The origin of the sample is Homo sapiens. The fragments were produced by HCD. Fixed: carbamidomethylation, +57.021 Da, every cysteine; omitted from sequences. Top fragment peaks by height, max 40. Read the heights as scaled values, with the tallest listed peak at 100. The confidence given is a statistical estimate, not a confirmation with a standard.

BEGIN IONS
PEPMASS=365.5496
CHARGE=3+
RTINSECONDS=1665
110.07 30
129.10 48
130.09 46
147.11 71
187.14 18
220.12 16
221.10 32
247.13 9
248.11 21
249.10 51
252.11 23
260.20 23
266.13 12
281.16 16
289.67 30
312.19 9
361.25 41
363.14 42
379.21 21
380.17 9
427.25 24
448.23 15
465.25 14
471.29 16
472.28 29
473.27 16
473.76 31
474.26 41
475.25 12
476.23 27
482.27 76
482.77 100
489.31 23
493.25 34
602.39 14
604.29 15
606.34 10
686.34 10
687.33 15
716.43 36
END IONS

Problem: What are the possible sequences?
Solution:
1. IQHNLQTLK: 99%

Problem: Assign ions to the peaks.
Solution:
y1 147.11
y2 260.20
y3 361.25
y4 489.31
y5 602.39
y6 716.43
y7++ 427.25
b3 379.21
b4 493.25
b4++ 247.13
b5 606.34
y1-H2O 129.10
y1-NH3 130.09
y4-H2O 471.29
y4-NH3 472.28
y8-H2O++ 482.27
y8-NH3++ 482.77
b4-H2O 475.25
b4-NH3 476.23
internal HN 252.11
internal QH 266.13
internal QHN 380.17
H immonium 110.07

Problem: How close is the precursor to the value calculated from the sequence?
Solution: Theoretical m/z 365.5487; mass error +2.4 ppm.

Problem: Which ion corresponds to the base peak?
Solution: Assignment for m/z 482.77: y8-NH3++, i.e. the last 8 residues (QHNLQTLK), charge 2+ after loss of ammonia.

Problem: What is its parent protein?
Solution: Lysophosphatidic acid receptor 6 (LPAR6, P43657), residues 326 to 334.

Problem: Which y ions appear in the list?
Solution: y1, y2, y3, y4, y5, y6 and y7.